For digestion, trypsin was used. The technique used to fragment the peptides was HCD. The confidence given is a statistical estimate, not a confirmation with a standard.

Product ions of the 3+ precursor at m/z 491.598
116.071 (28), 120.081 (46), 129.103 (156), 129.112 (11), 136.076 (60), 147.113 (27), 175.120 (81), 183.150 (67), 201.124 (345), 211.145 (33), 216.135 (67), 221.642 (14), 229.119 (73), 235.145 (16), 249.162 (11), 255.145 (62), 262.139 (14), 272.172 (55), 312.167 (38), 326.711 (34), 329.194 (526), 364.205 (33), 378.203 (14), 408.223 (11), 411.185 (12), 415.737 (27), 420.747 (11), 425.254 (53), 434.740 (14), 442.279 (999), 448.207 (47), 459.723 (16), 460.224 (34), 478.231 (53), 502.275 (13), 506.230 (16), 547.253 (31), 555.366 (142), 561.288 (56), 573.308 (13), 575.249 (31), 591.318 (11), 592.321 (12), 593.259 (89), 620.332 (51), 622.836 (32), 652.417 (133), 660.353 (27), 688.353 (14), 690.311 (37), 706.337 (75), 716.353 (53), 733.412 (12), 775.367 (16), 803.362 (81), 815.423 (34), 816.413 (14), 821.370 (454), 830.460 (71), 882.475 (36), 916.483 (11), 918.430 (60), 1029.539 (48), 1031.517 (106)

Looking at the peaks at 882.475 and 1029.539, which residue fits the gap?
A residue mass of 147.068, that of phenylalanine (F), matches the observed gap of 147.064.

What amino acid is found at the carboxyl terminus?
That is arginine (R).

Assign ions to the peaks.
| m/z | ion |
|---|---|
| 175.120 | y_1+ |
| 272.172 | y_2+ |
| 329.194 | y_3+ |
| 442.279 | y_4+ |
| 221.642 | y_4++ |
| 555.366 | y_5+ |
| 652.417 | y_6+ |
| 326.711 | y_6++ |
| 882.475 | y_8+ |
| 1029.539 | y_9+ |
| 591.318 | b_4+ |
| 706.337 | b_5+ |
| 821.370 | b_6+ |
| 411.185 | b_6++ |
| 918.430 | b_7+ |
| 1031.517 | b_8+ |
| 255.145 | y_2-NH3+ |
| 312.167 | y_3-NH3+ |
| 425.254 | y_4-NH3+ |
| 573.308 | b_4-H2O+ |
| 803.362 | b_6-H2O+ |
| 129.103 | a_1+ |
| 183.150 | internal PL-CO |
| 211.145 | internal PL |
| 120.081 | Imm-F |

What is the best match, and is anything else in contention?
[+43.0058]-LMRFDDPLLGPR
Est. probability: 90%

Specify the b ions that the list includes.
b4, b5, b6, b7 and b8.

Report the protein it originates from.
Leucine--tRNA ligase, cytoplasmic (LARS1, Q9P2J5), residues 1115 to 1126.

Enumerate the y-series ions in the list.
y1, y2, y3, y4, y5, y6, y8 and y9.

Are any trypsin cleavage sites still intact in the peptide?
Missed cleavages: 1; C-terminal to R3.